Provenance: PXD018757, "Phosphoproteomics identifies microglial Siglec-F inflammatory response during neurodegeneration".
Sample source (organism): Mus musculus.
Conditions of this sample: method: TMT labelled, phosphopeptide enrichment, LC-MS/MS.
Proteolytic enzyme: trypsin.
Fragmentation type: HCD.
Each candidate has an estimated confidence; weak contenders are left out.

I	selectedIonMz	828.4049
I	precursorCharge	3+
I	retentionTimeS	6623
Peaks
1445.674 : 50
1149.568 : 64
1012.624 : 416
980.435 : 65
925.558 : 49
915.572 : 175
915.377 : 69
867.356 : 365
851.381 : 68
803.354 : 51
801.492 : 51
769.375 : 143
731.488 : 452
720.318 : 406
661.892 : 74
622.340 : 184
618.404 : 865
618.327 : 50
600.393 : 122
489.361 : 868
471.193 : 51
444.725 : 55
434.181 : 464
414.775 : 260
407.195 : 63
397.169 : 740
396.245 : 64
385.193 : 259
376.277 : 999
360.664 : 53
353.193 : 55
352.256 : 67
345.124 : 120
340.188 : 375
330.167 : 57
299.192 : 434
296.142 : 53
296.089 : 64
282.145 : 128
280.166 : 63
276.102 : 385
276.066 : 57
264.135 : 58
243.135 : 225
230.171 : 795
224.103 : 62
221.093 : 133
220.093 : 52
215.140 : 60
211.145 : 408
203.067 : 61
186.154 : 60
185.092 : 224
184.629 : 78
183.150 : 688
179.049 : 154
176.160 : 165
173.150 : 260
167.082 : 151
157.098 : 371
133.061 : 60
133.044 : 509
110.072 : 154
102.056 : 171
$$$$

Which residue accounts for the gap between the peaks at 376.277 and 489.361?
Observed difference: 113.084. Matching residue: leucine or isoleucine (L/I). Residue mass: 113.084.

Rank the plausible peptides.
[TMT6plex]-S[Phospho]PPEM[Oxidation]LESDC[Carbamidomethyl]PSPLELK[TMT6plex]
How sure: firm, 99%

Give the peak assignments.
y1: 376.277
y2: 489.361
y3: 618.404
y4: 731.488
y5²⁺: 414.775
y6: 915.572
y7: 1012.624
b1: 397.169
b4: 720.318
b5: 867.356
b6: 980.435
y3-H2O: 600.393
b2-H3PO4: 396.245
b4-H3PO4: 622.340
b5-H3PO4: 769.375
b5-CH4SO: 803.354
int. PS-CO: 157.098
int. PS-H2O: 167.082
int. PL-CO: 183.150
int. PS: 185.092
int. SD: 203.067
int. PL: 211.145
int. LE-CO: 215.140
int. LE: 243.135
int. PSP-H2O: 264.135
int. DC[Carbamidomethyl]: 276.066
int. PSP: 282.145
int. LES: 330.167
int. PLE: 340.188
int. C[Carbamidomethyl]PS: 345.124
int. PPEM[Oxidation]: 471.193
imm E: 102.056
imm C(cam): 133.044
whole tag: 230.171

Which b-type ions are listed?
b1, b4, b5 and b6.

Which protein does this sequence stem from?
Dual specificity calcium/calmodulin-dependent 3',5'-cyclic nucleotide phosphodiesterase 1B (Pde1b, Q01065), residues 7 to 23.